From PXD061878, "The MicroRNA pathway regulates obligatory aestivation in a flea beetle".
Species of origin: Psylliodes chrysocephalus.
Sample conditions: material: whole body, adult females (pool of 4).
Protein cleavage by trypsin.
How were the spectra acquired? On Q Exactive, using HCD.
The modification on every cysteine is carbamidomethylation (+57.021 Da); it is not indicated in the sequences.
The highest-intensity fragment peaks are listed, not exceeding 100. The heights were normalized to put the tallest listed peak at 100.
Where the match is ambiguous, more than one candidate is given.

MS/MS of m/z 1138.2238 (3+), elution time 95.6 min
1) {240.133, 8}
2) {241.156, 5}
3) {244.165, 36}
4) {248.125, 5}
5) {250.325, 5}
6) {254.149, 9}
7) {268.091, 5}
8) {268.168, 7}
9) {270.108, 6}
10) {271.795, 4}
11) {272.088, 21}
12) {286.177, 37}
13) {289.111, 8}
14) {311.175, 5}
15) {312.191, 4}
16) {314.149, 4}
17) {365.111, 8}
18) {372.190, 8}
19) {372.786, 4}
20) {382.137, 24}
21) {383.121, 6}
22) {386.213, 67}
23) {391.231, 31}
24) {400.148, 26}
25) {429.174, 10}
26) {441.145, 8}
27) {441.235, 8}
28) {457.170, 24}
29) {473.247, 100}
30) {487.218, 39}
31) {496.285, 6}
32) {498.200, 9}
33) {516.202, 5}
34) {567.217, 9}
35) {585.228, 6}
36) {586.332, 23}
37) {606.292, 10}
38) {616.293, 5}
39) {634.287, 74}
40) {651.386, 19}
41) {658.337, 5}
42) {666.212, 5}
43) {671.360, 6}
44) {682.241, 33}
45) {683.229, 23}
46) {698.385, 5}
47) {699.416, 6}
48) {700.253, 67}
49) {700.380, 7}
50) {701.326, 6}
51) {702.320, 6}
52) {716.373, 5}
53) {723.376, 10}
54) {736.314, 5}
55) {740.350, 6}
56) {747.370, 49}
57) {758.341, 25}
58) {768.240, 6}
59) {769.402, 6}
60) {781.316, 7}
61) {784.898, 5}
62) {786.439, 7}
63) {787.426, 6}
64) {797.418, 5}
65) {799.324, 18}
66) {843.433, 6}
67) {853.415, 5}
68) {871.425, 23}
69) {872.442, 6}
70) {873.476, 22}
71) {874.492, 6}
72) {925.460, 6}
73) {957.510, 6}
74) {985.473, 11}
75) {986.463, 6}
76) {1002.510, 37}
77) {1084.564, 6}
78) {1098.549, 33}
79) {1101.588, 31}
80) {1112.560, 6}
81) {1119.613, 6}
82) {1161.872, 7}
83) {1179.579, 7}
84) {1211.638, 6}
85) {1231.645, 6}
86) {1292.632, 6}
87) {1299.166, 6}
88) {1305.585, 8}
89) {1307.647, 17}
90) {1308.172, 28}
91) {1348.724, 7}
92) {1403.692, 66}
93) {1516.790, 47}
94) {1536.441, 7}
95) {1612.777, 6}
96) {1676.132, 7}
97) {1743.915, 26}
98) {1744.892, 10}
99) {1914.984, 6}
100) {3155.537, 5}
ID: (fo)-NEQGQDVPLTEMEGINILGNMVESSILSPNR
Confidence in the match: probable, 85%
Chemical formula: C142H234N40O53S2
Monoisotopic mass: 3411.6286 Da
Backbone bonds with an ion: 18 of 30
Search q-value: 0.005
Source protein: Tyrosinase copper-binding domain-containing protein (PSYICH_LOCUS2862, A0A9P0CNQ5)
Organism: Psylliodes chrysocephalus
Precursor neutral mass: 3411.650 Da
Stretches of unproven order: N1-E2, P8-E13, G14-I15, N16-I17, G19-M21, P29-R31
Peak labels: 272.088: b2 | 312.191: int PLT | 314.149: int QGQ | 382.137: b3-H2O | 383.121: b3-NH3 | 386.213: y3 | 400.148: b3 | 429.174: a4 | 441.235: int PLTE | 457.170: b4 | 473.247: y4 | 567.217: b5-H2O | 585.228: b5 | 586.332: y5 | 682.241: b6-H2O | 683.229: b6-NH3 | 699.416: y6 | 700.253: b6 | 781.316: b7-H2O | 786.439: y7 | 799.324: b7 | 872.442: y16 2+ | 873.476: y8 | 957.510: y18 2+ | 1002.510: y9 | 1084.564: y10-NH3 | 1101.588: y10 | 1299.166: y24-NH3 2+ | 1307.647: y24 2+ | 1403.692: y13 | 1516.790: y14 | 1743.915: y16